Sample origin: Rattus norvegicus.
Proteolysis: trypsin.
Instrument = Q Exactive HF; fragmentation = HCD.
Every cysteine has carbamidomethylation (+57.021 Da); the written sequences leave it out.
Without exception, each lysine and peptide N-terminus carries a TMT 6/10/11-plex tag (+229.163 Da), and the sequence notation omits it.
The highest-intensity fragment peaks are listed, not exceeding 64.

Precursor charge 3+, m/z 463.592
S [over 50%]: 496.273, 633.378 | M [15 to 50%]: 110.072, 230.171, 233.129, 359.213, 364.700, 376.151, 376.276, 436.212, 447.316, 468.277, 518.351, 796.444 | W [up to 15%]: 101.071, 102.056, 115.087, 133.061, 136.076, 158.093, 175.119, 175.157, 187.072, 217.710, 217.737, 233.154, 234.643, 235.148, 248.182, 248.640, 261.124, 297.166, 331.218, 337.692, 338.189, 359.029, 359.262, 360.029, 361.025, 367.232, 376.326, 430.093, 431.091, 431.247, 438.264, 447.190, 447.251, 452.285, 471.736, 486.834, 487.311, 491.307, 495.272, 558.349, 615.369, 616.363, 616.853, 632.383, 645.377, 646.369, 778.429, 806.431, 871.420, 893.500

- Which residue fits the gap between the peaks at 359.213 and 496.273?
  The observed gap, 137.060, agrees with the residue mass of histidine (H), 137.059.

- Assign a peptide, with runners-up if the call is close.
  EHPYDAAK (99%)

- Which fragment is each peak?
  b2	496.273
y4	633.378
y3	518.351
b1	359.213
internal PY-28	233.129
y1	376.276
y2	447.316
a2	468.277
intact tag	230.171
internal PYD	376.151
b5^2	436.212
y5	796.444
immonium H	110.072
immonium Y	136.076
internal PY	261.124
b2^2	248.640
a1	331.218
b3^2	297.166
y6^2	447.251
b6^2	471.736
y4-18	615.369
internal PYDA	447.190
b5	871.420
y5-18	778.429
immonium E	102.056
y6	893.500
internal DA	187.072

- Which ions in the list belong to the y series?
  y1, y2, y3, y4, y5 and y6.

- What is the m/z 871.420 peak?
  The ion b5 accounts for m/z 871.420: the first 5 residues (EHPYD), charge 1+.

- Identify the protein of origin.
  V-type proton ATPase subunit F (Atp6v1f, P50408), residues 95 to 102 (shared; other genes: 1).

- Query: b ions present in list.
  b1, b2, b3, b5 and b6.